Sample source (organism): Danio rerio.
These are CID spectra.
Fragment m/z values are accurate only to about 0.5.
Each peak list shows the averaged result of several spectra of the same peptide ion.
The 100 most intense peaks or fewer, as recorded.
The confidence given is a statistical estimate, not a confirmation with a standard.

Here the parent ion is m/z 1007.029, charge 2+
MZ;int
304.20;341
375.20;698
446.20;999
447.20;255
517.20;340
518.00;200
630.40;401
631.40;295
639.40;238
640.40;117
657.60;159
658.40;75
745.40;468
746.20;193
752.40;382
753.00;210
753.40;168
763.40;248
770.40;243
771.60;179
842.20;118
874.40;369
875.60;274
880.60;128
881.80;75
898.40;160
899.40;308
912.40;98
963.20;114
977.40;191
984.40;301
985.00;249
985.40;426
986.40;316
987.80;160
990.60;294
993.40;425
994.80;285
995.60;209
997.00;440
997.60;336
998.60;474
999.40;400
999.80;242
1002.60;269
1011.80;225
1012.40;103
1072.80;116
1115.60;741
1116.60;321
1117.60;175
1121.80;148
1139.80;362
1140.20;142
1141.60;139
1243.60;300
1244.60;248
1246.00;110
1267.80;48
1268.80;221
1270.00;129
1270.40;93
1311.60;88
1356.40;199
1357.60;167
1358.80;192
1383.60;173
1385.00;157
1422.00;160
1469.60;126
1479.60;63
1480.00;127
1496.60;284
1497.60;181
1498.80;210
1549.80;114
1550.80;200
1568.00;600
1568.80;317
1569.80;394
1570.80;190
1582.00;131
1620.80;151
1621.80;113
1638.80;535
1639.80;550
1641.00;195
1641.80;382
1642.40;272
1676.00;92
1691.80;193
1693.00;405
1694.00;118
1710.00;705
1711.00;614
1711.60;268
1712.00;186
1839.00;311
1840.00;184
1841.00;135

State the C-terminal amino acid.
The residue is arginine (R).

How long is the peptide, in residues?
A total of 18 residues.

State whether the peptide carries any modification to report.
No, none.

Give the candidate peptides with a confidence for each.
TLEAELLQLQEDLAAAER
ID confidence: 99%

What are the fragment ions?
[(304.20, "y2"), (375.20, "y3"), (446.20, "y4"), (447.20, "y4 isotope"), (517.20, "y5"), (630.40, "y6"), (639.40, "b6-H2O"), (640.40, "b6-H2O isotope"), (657.60, "b6"), (658.40, "b6 isotope"), (745.40, "y7"), (752.40, "b7-H2O"), (770.40, "b7"), (874.40, "y8"), (880.60, "b8-H2O"), (898.40, "b8"), (997.60, "precursor-H2O++"), (1002.60, "y9"), (1115.60, "y10"), (1116.60, "y10 isotope"), (1139.80, "b10"), (1243.60, "y11"), (1244.60, "y11 isotope"), (1268.80, "b11"), (1270.00, "b11 isotope"), (1383.60, "b12"), (1469.60, "y13"), (1479.60, "b13-NH3"), (1549.80, "b14-H2O"), (1550.80, "b14-NH3"), (1568.00, "b14"), (1568.80, "b14 isotope"), (1620.80, "b15-H2O"), (1621.80, "b15-H2O isotope"), (1638.80, "b15"), (1639.80, "b15 isotope"), (1691.80, "b16-H2O"), (1710.00, "b16"), (1711.00, "b16 isotope"), (1839.00, "b17"), (1840.00, "b17 isotope")]

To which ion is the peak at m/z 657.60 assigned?
m/z: 657.60 | Ion: b6 | Description: the first 6 residues (TLEAEL), charge 1+

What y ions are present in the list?
y2, y3, y4, y5, y6, y7, y8, y9, y10, y11 and y13.

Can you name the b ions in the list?
b6, b7, b8, b10, b11, b12, b14, b15, b16 and b17.